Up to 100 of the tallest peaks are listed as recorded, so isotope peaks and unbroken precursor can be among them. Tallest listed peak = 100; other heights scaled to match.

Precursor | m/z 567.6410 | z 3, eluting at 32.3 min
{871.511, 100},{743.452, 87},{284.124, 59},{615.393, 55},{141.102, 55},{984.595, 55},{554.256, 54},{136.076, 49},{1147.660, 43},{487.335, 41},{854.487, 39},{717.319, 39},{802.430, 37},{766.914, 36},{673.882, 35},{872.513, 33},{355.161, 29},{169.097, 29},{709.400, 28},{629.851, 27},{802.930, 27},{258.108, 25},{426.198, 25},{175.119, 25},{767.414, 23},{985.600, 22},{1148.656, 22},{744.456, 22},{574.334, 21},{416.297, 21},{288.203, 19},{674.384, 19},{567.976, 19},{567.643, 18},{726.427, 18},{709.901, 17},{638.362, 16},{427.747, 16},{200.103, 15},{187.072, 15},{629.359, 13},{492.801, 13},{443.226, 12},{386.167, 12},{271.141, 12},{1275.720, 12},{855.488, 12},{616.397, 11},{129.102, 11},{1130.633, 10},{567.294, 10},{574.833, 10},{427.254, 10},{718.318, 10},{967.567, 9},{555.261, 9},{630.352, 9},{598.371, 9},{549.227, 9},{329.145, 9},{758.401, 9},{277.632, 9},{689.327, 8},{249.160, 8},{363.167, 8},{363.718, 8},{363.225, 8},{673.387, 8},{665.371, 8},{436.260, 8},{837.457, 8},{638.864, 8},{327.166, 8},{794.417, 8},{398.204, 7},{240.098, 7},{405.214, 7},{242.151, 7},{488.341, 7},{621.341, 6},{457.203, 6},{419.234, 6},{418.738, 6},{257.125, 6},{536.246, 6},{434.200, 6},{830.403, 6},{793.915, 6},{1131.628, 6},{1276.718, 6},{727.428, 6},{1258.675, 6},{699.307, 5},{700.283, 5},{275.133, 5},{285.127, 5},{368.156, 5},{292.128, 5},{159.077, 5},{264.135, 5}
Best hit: PADAAQYLQQQAKLR - 99%
Modified residues: none
Chemical formula: C74H121N23O23
Precursor mass error: +0.4 ppm
Residues the ladder does not order: none
Marked peaks:
  871.511 y7
  743.452 y6
  284.124 b3
  615.393 y5
  141.102 a2
  984.595 y8
  554.256 b6
  136.076 Imm-Y
  1147.660 y9
  487.335 y4
  854.487 y7-NH3
  717.319 b7
  802.430 y14^2
  766.914 y13^2
  673.882 y11^2
  872.513 y7 iso1
  355.161 b4
  169.097 b2
  709.400 y12^2
  629.851 y10-NH3^2
  802.930 y14^2 iso1
  258.108 int(ADA)
  426.198 b5
  175.119 y1
  767.414 y13^2 iso1
  985.600 y8 iso1
  1148.656 y9 iso1
  744.456 y6 iso1
  574.334 y9^2
  416.297 y3
  288.203 y2
  674.384 y11^2 iso1
  567.976 parent^3 iso1
  567.643 parent^3
  726.427 y6-NH3
  709.901 y12^2 iso1
  638.362 y10^2
  427.747 y7-NH3^2
  200.103 int(AQ)
  187.072 int(AD)
  492.801 y8^2
  386.167 int(DAAQ)
  271.141 int(AAQ)
  1275.720 y10
  855.488 y7-NH3 iso1
  616.397 y5 iso1
  1130.633 y9-NH3
  574.833 y9^2 iso1
  718.318 b7 iso1
  967.567 y8-NH3
  555.261 b6 iso1
  630.352 y10-NH3^2 iso1
  598.371 y5-NH3
  329.145 int(ADAA)
  758.401 y13-NH3^2
  689.327 a7
  363.167 int(AQY)
  363.718 y6-NH3^2
  665.371 y11-NH3^2
  436.260 y7^2
  638.864 y10^2 iso1
  327.166 a4
  794.417 y14-NH3^2 iso1
  398.204 a5
  405.214 int(QYL)
  242.151 int(LQ)
  488.341 y4 iso1
  257.125 int(QQ)
  536.246 b6-H2O
  434.200 int(AAQY)
  830.403 b8
  793.915 y14-NH3^2
  1131.628 y9-NH3 iso1
  1276.718 y10 iso1
  727.428 y6-NH3 iso1
  699.307 b7-H2O
  285.127 b3 iso1
  292.128 int(QY)
  159.077 int(AD-CO)
  264.135 int(QY-CO)

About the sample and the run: Fragment ions were generated by HCD. The sample consists of synthetic peptides.